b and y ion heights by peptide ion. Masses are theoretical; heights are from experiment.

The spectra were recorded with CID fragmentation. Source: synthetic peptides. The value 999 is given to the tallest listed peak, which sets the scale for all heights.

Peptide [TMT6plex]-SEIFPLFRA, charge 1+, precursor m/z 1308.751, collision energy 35
(393.224 10) <y3>
(446.245 340) <b2>
(559.329 500) <b3>
(603.361 140) <y5>
(706.397 999) <b4>
(750.430 120) <y6>
(803.450 150) <b5>
(863.514 869) <y7>
(916.534 390) <b6>
(992.556 70) <y8>
(1063.603 400) <b7>
(1219.704 629) <b8>

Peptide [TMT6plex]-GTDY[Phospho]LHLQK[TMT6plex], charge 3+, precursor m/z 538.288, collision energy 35
(188.642 10) <y1++>
(287.192 10) <b1>
(309.213 30) <y3++>
(376.276 410) <y1>
(377.742 310) <y4++>
(388.239 80) <b2>
(434.284 10) <y5++>
(498.723 979) <b6++>
(503.266 360) <b3>
(504.334 999) <y2>
(555.265 460) <b7++>
(613.313 20) <y7++>
(617.418 859) <y3>
(619.294 320) <b8++>
(663.836 30) <y8++>
(746.296 100) <b4>
(754.477 60) <y4>
(859.380 340) <b5>
(996.439 30) <b6>

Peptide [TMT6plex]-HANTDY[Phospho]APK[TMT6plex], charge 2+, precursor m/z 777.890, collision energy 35
(367.229 60) <b1>
(376.276 90) <y1>
(438.266 60) <b2>
(473.328 190) <y2>
(541.729 10) <b7++>
(544.366 40) <y3>
(552.309 80) <b3>
(559.260 20) <y7++>
(590.255 20) <b8++>
(594.779 20) <y8++>
(653.357 50) <b4>
(768.384 999) <b5>
(787.395 130) <y4>
(902.422 50) <y5>
(1003.470 50) <y6>
(1011.413 30) <b6>
(1082.451 110) <b7>
(1117.513 70) <y7>
(1179.503 30) <b8>
(1188.550 70) <y8>

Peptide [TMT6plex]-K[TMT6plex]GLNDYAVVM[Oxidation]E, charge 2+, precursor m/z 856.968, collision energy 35
(295.096 45) <y2>
(394.164 61) <y3>
(493.805 212) <b5++>
(575.337 121) <b6++>
(587.428 30) <b1>
(610.856 484) <b7++>
(660.390 711) <b8++>
(709.924 999) <b9++>
(727.333 61) <y6>
(757.534 15) <b3>
(783.442 439) <b10++>
(871.577 15) <b4>
(986.604 197) <b5>
(1149.667 61) <b6>
(1220.704 106) <b7>
(1319.772 197) <b8>
(1418.841 106) <b9>

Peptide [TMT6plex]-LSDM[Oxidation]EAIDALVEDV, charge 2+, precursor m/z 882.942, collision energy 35
(343.254 50) <b1>
(362.156 100) <y3>
(461.224 300) <y4>
(574.308 250) <y5>
(645.345 300) <y6>
(760.372 750) <y7>
(821.391 250) <b5>
(873.456 250) <y8>
(892.428 200) <b6>
(944.494 50) <y9>
(1005.512 999) <b7>
(1120.539 250) <b8>
(1191.576 650) <b9>
(1220.572 100) <y11>
(1304.661 800) <b10>
(1335.598 50) <y12>
(1403.729 400) <b11>
(1422.630 150) <y13>

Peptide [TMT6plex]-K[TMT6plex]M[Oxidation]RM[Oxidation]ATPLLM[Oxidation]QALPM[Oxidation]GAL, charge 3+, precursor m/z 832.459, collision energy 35
(504.249 200) <y5>
(605.346 10) <b6++>
(617.333 20) <y6>
(710.414 20) <b8++>
(766.956 50) <b9++>
(840.474 10) <b10++>
(904.503 30) <b11++>
(940.022 140) <b12++>
(963.464 10) <y9>
(996.564 999) <b13++>
(1118.608 20) <b15++>

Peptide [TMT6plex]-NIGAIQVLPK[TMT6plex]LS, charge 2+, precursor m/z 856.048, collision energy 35
(344.213 166) <b1>
(457.297 166) <b2>
(514.319 166) <b3>
(576.392 28) <y3>
(585.356 361) <b4>
(599.392 28) <y9++>
(673.445 999) <y4>
(698.440 333) <b5>
(746.984 389) <b10++>
(786.529 361) <y5>
(803.526 389) <b11++>
(826.498 333) <b6>
(885.597 166) <y6>
(925.567 444) <b7>
(1013.656 250) <y7>
(1038.651 583) <b8>
(1126.740 166) <y8>
(1197.777 55) <y9>
(1254.798 250) <y10>
(1367.882 55) <y11>